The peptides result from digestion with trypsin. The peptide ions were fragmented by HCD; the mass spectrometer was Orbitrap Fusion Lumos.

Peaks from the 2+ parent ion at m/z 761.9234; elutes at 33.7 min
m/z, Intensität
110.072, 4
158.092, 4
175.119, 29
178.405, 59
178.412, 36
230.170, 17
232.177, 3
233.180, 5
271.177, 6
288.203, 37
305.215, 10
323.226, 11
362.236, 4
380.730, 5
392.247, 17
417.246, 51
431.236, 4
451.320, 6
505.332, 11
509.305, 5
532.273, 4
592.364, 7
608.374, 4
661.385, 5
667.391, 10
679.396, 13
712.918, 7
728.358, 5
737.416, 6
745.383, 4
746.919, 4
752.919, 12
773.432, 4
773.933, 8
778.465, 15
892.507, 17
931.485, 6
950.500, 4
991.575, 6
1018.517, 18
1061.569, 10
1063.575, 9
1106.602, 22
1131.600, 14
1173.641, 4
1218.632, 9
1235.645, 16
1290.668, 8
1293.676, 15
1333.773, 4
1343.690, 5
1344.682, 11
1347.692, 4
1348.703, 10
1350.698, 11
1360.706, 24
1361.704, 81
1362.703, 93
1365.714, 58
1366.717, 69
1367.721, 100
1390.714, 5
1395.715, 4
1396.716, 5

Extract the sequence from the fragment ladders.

The precursor is at m/z 761.9234, its charge is 2+, and its neutral mass is 1521.832 Da.

Starting from water plus a proton (19.018), the y series reads from the C-terminus:
y1 175.119: +156.101 = R
y2 288.203: +113.084 = L/I
y3 417.246: +129.043 = E
y4 532.273: +115.027 = D
y6 745.383: +213.110 = a gap (could be G + R, or N + V, in either order)
y8 931.485: +186.102 = a gap (could be S + V, in either order)
y9 1018.517: +87.032 = S
y10 1131.600: +113.083 = L/I
From the last y ion to the intact peptide (MH+): 391.24 = S with the terminal +304.21

b-ion series, N-terminus onward, starting at 1.007 (a proton):
b1 392.247: +391.240 = S with the terminal +304.21
b2 505.332: +113.085 = L/I
b3 592.364: +87.032 = S
b4 679.396: +87.032 = S
b5 778.465: +99.069 = V
b6 892.507: +114.042 = N
b7 991.575: +99.068 = V
b8 1106.602: +115.027 = D
b9 1235.645: +129.043 = E
Remaining mass between the last b ion and MH+ - H2O: 269.18 = a gap (could be L/I + R, in either order)

Sequence matched: [TMTpro]-SISSVNVDELR (theoretical mass 1521.832 Da). The ladders do not distinguish L from I.

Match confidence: 0.99
Marked peaks: 175.119 -> y1 +R, 288.203 -> y2 +L, 417.246 -> y3 +E, 532.273 -> y4 +D, 745.383 -> y6 +NV, 931.485 -> y8 +SV, 1018.517 -> y9 +S, 1131.600 -> y10 +I, 392.247 -> b1 +[TMTpro]-S, 505.332 -> b2 +I, 592.364 -> b3 +S, 679.396 -> b4 +S, 778.465 -> b5 +V, 892.507 -> b6 +N, 991.575 -> b7 +V, 1106.602 -> b8 +D, 1235.645 -> b9 +E, 158.092 -> y1-NH3, 271.177 -> y2-NH3, 728.358 -> y6-NH3, 661.385 -> b4-H2O, 752.919 -> prec-H2O^2, 305.215 -> whole tag